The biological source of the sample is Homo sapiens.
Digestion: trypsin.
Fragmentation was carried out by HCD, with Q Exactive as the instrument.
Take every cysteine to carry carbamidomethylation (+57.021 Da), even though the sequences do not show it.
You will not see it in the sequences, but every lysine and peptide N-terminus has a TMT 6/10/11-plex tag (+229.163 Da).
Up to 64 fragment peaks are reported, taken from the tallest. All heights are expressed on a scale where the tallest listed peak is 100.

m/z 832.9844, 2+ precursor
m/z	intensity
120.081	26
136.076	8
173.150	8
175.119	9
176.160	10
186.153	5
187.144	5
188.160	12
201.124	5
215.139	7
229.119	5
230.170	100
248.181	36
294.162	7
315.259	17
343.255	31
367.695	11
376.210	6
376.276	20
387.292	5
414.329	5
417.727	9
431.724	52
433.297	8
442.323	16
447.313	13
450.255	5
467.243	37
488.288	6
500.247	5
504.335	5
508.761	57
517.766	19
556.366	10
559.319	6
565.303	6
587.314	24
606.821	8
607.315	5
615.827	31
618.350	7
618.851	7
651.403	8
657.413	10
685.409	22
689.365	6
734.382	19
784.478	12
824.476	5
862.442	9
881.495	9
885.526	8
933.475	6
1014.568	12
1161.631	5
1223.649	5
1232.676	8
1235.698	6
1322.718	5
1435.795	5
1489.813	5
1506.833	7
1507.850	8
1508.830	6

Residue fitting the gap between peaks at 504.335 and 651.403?
The separation is 147.068, consistent with phenylalanine (F) at residue mass 147.068.

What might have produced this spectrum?
- IAELQTEFQK (prob. 0.99)

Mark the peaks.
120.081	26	imm(F)
136.076	8	?
173.150	8	?
175.119	9	?
176.160	10	?
186.153	5	?
187.144	5	?
188.160	12	?
201.124	5	?
215.139	7	?
229.119	5	?
230.170	100	tag ion
248.181	36	?
294.162	7	?
315.259	17	a1
343.255	31	b1
367.695	11	?
376.210	6	?
376.276	20	y1
387.292	5	?
414.329	5	?
417.727	9	?
431.724	52	?
433.297	8	?
442.323	16	?
447.313	13	?
450.255	5	?
467.243	37	?
488.288	6	?
500.247	5	?
504.335	5	y2
508.761	57	?
517.766	19	?
556.366	10	?
559.319	6	?
565.303	6	?
587.314	24	?
606.821	8	?
607.315	5	?
615.827	31	?
618.350	7	?
618.851	7	?
651.403	8	y3
657.413	10	?
685.409	22	?
689.365	6	?
734.382	19	?
784.478	12	b5
824.476	5	precursor-NH3++
862.442	9	?
881.495	9	y5
885.526	8	b6
933.475	6	?
1014.568	12	b7
1161.631	5	b8
1223.649	5	?
1232.676	8	?
1235.698	6	?
1322.718	5	y9
1435.795	5	?
1489.813	5	?
1506.833	7	?
1507.850	8	?
1508.830	6	?

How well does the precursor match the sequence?
The expected m/z is 832.9848, making the error -0.5 ppm.